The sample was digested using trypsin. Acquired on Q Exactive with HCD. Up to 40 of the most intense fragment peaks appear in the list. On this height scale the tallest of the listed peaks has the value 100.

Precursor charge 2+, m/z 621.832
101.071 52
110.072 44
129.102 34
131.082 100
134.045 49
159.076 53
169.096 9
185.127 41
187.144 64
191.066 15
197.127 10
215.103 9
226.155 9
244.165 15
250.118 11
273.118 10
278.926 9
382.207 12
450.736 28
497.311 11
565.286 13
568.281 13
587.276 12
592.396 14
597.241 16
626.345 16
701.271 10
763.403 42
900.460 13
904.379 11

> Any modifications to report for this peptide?
Yes, record a heavy SILAC label on R10.

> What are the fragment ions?
185.127 [y1+ +R(+10)]; 497.311 [y4+ +VNV]; 626.345 [y5+ +E]; 763.403 [y6+ +H]; 382.207 [y6++]; 900.460 [y7+ +H]; 450.736 [y7++]; 565.286 [y9++ +TQ]; 197.127 [b2-H2O+]; 187.144 [a2+]; 101.071 [Imm-Q]; 110.072 [Imm-H]

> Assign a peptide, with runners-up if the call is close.
LTQHHEVNVR(+10)
Match confidence: 0.99
Other candidates: none close